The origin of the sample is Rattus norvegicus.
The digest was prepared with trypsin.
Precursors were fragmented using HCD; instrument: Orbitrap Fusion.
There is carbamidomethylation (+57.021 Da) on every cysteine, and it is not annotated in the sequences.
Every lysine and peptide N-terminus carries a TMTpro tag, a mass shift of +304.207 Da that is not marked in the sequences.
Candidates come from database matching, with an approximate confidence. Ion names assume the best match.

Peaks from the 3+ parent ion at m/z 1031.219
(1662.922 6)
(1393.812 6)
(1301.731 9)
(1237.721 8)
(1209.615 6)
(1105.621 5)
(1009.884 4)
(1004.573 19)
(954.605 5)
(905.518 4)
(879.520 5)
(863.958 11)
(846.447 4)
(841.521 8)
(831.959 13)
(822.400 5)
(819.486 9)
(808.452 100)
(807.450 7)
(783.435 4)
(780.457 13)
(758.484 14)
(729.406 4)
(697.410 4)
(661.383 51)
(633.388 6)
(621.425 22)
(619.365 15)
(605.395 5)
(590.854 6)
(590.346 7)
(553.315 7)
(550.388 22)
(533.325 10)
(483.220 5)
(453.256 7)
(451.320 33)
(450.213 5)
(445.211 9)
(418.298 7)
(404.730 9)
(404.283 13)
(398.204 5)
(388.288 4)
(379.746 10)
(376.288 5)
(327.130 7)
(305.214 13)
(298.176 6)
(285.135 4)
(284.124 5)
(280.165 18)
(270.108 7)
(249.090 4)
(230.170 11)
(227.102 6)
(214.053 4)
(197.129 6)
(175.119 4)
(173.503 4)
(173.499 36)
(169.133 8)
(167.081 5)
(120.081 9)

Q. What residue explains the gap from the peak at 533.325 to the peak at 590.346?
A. Here the gap is 57.021, a match for glycine (G) with its residue mass of 57.021.

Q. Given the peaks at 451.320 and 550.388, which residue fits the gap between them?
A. The difference is 99.068, which corresponds to valine (V), residue mass 99.068.

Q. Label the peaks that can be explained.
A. 451.32 y1 +K, 550.39 y2 +V, 621.43 y3 +A, 758.48 y4 +H, 379.75 y4(2+), 1301.73 y9, 729.41 y11(2+) +GV, 863.96 y14(2+) +PGD, 404.28 b1 +V, 533.33 b2 +E, 590.35 b3 +G, 661.38 b4 +A, 808.45 b5 +F, 1004.57 b7 +PV, 1105.62 b8 +T, 841.52 y5-CH4SO, 954.61 y6-CH4SO, 1237.72 y9-CH4SO, 1393.81 y11-CH4SO, 697.41 y11-CH4SO(2+), 1662.92 y14-CH4SO, 831.96 y14-CH4SO(2+), 376.29 a1, 633.39 a4, 780.46 a5, 1009.88 p-CH4SO(3+), 169.13 int. PV-CO, 197.13 int. PV, 227.10 int. PE, 249.09 int. TM(ox), 270.11 int. PGD, 280.17 int. PVT-H2O, 284.12 int. GPE, 298.18 int. PVT, 327.13 int. PGDG, 445.21 int. PVTM(ox), 483.22 int. PGDGVG, 120.08 immonium F, 305.21 whole tag

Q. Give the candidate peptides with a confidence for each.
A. VEGAFPVTM(ox)LPGDGVGPELM(ox)HAVK
Posterior probability: 99%
Competing matches: -

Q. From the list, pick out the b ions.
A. b1, b2, b3, b4, b5, b7 and b8.

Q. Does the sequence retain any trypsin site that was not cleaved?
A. It has none.

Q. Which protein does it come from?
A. Isocitrate dehydrogenase [NAD] subunit beta, mitochondrial (Idh3B, Q68FX0), residues 45 to 68.